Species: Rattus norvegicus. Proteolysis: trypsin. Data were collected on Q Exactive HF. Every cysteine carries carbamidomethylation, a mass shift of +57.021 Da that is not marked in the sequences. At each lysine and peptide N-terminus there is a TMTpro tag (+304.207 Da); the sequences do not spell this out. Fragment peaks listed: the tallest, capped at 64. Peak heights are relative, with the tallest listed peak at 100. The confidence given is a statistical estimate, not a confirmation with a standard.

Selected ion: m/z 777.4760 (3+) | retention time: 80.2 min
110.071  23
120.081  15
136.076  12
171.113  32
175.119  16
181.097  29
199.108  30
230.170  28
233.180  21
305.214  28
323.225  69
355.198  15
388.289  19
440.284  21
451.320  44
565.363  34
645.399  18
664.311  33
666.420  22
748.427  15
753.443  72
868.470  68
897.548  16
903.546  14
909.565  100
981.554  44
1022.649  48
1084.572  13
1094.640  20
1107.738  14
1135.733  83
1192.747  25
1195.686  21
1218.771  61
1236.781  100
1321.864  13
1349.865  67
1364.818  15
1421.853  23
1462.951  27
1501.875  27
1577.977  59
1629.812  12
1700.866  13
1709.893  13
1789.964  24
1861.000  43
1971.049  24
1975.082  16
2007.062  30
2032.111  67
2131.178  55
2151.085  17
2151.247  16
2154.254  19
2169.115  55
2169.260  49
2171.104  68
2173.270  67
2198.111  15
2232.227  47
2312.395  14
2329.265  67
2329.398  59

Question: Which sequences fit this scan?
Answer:
1. KGDILTLLN[+0.9840]STNK, probability 99%

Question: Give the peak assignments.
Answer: tag ion at 305.214, y1 at 451.320, y2 at 565.363, y4 at 753.443, y5 at 868.470, b3 at 909.565, y6 at 981.554, b4 at 1022.649, y7 at 1094.640, a5 at 1107.738, b5 at 1135.733, y8 at 1195.686, b6-H2O at 1218.771, b6 at 1236.781, a7 at 1321.864, b7 at 1349.865, y10 at 1421.853, b8 at 1462.951, b9 at 1577.977

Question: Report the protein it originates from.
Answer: Spectrin alpha chain, non-erythrocytic 1 (Sptan1, P16086), residues 990 to 1002 (shared; other genes: 2).